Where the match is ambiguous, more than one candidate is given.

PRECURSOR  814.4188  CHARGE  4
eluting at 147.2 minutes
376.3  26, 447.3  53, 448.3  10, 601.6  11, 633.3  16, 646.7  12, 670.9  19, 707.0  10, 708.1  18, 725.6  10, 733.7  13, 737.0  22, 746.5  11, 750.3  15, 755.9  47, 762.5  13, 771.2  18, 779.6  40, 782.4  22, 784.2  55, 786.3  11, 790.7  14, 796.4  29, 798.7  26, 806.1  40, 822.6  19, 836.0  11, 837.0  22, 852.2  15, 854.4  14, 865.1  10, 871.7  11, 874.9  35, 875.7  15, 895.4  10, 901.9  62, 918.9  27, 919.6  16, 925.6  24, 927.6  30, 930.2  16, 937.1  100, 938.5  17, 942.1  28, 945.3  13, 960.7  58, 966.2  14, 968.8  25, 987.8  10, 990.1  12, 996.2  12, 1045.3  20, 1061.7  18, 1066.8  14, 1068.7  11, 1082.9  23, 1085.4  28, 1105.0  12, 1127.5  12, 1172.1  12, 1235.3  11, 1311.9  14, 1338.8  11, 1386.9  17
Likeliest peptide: [TMT6plex]-SGAFGHLFRPDN[Deamidated]FIFGQSGAGNNWAK[TMT6plex] (confidence 55%); else [TMT6plex]-SGAFGHLFRPDNFIFGQ[Deamidated]SGAGNNWAK[TMT6plex] (confidence 15%); else [TMT6plex]-SGAFGHLFRPDNFIFGQSGAGNN[Deamidated]WAK[TMT6plex] (confidence 15%); else [TMT6plex]-SGAFGHLFRPDNFIFGQSGAGN[Deamidated]NWAK[TMT6plex] (confidence 5%)
The doubt is over which residue is modified.
Protein match: Tubulin beta-3 chain (TUBB3, Q13509)
Fragment ions (best match):
- y1, 376.3
- y2, 447.3
- y2 13C, 448.3
- y3, 633.3
- b11++ or b17+++, 708.1
- y12++, 733.7
- b6 or y19+++, 786.3
- b22+++, 837.0
- b23+++, 874.9
- b14++, 895.4
- b24+++, 937.1
- b17++, 1061.7
- y18++ or b18++, 1105.0
- y20++, 1235.3
- b23++, 1311.9

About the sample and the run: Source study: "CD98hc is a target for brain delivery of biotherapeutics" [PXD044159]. Sample species: Homo sapiens. The digest was prepared with trypsin. The spectra come from Orbitrap Fusion, and fragmentation was by CID. MS2 resolution: low (0.5 m/z tolerance).